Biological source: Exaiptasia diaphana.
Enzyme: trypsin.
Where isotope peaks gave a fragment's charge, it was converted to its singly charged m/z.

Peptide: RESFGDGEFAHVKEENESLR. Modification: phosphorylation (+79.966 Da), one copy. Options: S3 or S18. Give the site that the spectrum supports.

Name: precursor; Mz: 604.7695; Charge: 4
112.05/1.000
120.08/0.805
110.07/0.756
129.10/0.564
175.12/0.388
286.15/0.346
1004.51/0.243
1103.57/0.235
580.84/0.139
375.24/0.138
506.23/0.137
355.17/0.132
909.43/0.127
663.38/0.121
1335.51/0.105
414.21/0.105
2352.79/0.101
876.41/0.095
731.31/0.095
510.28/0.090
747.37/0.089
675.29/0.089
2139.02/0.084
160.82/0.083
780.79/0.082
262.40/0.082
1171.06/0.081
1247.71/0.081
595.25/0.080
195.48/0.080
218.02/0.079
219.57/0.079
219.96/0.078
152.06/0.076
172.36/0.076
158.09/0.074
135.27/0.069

The site is S3, that is, RES[+79.9663]FGDGEFAHVKEENESLR. Localization to S3 is in line with y3 at 375.24, y8 at 1004.51 and y9 at 1103.57; localization to S18 is not.

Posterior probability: 99%
Assigned peaks: 110.07 [Imm-H] | 120.08 [Imm-F] | 158.09 [y1-NH3] | 175.12 [y1] | 286.15 [b2] | 355.17 [b3-H3PO4] | 375.24 [y3] | 414.21 [y10+++] | 731.31 [b7-H3PO4] | 747.37 [y6] | 876.41 [y7] | 1004.51 [y8] | 1103.57 [y9]